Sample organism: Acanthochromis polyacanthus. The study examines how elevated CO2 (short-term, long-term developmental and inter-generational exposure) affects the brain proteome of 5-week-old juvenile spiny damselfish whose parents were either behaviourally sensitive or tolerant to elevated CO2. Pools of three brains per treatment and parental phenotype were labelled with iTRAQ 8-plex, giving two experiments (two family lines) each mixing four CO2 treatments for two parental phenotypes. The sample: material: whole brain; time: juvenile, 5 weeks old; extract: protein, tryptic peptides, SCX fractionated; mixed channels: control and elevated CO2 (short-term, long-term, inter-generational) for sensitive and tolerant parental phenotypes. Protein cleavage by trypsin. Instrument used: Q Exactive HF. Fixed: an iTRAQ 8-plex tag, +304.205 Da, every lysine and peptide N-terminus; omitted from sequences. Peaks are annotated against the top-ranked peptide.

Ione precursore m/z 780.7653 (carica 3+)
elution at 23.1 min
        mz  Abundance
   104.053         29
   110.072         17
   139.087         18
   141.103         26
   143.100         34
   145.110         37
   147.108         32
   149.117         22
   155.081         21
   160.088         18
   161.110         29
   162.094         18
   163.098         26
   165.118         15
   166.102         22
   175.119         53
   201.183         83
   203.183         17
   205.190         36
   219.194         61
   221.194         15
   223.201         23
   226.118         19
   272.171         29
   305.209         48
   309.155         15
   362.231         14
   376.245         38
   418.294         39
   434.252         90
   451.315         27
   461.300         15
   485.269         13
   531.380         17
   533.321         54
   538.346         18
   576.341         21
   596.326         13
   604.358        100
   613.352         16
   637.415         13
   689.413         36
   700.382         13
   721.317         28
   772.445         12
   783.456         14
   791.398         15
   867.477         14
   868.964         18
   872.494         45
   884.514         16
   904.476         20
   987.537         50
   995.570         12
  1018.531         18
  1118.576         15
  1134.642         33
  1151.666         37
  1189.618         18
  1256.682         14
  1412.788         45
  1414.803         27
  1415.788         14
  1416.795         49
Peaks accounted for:
104.053,imm. M
175.119,y1
226.118,int PAG
272.171,y2
305.209,cleaved tag
434.252,b1
533.321,b2
576.341,y12++
596.326,y6-NH3
604.358,b3
613.352,y6
772.445,b5
783.456,y8
867.477,y9-NH3
868.964,y19++
884.514,y9
904.476,y20++
987.537,b8
1118.576,b9
1134.642,y12-NH3
1151.666,y12
1189.618,b10
Top hit: EVAPAGTGMAPGLTGIAGGRPR
How sure: almost certain, 99%
Close rivals: none found
Elemental formula: C93[13C]7H170N31[15N]O30S; Mass error: +2.3 ppm; Intensity explained: 40%; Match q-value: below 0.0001; Protein match: Si:ch73-132f6.5 (A0A3Q1GE46); Protein positions: 438-459; Taxon: Acanthochromis polyacanthus